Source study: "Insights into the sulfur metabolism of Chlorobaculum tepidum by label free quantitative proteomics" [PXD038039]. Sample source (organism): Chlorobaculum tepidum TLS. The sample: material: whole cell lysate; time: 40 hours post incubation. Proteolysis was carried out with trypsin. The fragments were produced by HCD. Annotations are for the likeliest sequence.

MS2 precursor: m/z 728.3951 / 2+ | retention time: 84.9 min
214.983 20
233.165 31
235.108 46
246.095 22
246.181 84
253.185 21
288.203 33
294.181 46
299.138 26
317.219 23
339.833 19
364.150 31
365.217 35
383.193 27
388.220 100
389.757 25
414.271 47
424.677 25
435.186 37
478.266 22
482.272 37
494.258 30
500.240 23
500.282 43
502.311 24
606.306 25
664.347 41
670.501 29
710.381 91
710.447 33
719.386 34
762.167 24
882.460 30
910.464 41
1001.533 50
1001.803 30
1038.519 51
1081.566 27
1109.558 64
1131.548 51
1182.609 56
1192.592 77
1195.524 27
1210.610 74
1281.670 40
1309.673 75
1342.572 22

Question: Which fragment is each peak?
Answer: 246.181 is y2 | 383.193 is b4 | 910.464 is b8 | 1038.519 is b9 | 1109.558 is b10 | 1210.610 is b11 | 1309.673 is b12 | 478.266 is b5-H2O | 1192.592 is b11-H2O | 1081.566 is a10 | 1182.609 is a11 | 719.386 is parent-H2O^2

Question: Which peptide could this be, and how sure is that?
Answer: (pyro)-QIASLREEQATVK, probability 99%

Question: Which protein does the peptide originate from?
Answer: Probable chaperone protein ClpB 1 (clpB1, Q8KG79), residues 16 to 28.

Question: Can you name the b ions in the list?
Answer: b4, b8, b9, b10, b11 and b12.

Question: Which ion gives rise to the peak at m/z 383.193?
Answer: At m/z 383.193: b4, corresponding to the first 4 residues (QIAS), charge 1+.